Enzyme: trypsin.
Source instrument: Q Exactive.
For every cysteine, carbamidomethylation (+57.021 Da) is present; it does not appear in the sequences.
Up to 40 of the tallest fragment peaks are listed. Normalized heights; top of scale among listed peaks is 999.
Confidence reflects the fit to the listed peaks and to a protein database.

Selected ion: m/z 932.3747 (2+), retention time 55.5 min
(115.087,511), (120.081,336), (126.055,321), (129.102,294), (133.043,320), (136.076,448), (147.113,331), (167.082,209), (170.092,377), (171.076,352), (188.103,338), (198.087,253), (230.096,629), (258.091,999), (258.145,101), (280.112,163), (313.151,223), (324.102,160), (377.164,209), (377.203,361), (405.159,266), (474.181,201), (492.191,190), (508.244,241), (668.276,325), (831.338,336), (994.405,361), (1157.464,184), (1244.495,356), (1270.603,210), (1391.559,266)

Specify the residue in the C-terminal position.
K = lysine.

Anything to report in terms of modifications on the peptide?
None to report.

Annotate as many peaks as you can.
147.11 is y1 +K; 377.20 is y3 +TE; 508.24 is y4 +M; 668.28 is y5 +C; 831.34 is y6 +Y; 994.41 is y7 +Y; 1157.46 is y8 +Y; 1244.50 is y9 +S; 1391.56 is y10 +F; 313.15 is b3 +QSP; 129.10 is y1-H2O; 258.15 is y2-H2O; 198.09 is b2-H2O; 188.10 is a2; 230.10 is internal-PC-CO; 258.09 is internal-PC; 324.10 is internal-YC; 405.16 is internal-PCF; 492.19 is internal-SPCF; 120.08 is F immonium; 133.04 is C(cam) immonium; 136.08 is Y immonium

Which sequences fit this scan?
QSPCFSYYYCMTEK - 0.99